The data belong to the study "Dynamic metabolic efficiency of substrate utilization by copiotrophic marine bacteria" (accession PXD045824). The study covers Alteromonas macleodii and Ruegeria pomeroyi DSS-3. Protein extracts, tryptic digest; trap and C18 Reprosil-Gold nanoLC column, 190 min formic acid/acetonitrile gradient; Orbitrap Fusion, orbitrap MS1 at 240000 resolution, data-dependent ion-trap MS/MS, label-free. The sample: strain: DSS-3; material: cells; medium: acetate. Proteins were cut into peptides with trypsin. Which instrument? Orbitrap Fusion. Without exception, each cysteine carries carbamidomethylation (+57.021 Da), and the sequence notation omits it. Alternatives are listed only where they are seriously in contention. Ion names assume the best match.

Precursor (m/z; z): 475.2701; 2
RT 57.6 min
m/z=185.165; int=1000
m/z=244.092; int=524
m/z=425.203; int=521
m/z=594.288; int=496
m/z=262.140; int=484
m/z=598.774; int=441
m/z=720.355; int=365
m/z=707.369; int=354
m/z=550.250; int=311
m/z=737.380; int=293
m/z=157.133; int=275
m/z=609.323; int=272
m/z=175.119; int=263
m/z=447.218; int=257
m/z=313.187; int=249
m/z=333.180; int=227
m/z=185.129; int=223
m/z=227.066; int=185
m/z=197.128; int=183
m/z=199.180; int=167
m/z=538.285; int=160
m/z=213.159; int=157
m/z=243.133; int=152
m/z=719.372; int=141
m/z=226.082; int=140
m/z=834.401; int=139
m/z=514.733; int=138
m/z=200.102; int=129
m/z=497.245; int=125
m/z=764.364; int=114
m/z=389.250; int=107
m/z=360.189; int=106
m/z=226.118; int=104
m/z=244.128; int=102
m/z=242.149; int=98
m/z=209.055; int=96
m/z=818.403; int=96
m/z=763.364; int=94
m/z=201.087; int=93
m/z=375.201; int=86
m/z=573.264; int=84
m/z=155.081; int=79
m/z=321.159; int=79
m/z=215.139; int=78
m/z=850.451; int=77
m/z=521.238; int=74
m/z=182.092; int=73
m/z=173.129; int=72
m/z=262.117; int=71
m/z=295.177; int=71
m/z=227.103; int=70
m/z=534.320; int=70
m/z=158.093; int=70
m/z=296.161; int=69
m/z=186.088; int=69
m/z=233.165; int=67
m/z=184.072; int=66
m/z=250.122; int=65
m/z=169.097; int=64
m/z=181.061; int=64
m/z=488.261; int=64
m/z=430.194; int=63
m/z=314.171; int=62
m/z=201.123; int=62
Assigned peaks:
y2 262.140
y3 425.203
y4 538.285
y5 609.323
y6 737.380
b2 213.159
y2-H2O 244.128
y5-H2O 2+ 296.161
y6-H2O 719.372
y6-NH3 720.355
y6-H2O 2+ 360.189
a2 185.165
internal IQA 313.187
Likeliest peptide: VIQAIYDK (firm)
Mods: none; Formula: C44H72N10O13; Monoisotopic mass: 948.5280 Da; Explained intensity: 35%; Bonds covered: 5 of 7; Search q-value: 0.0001; Source protein: Pyruvate dehydrogenase complex repressor (pdhR, Q5LNH4); Organism: Ruegeria pomeroyi; Order not fixed by the main ion series: V1-I2, D7-K8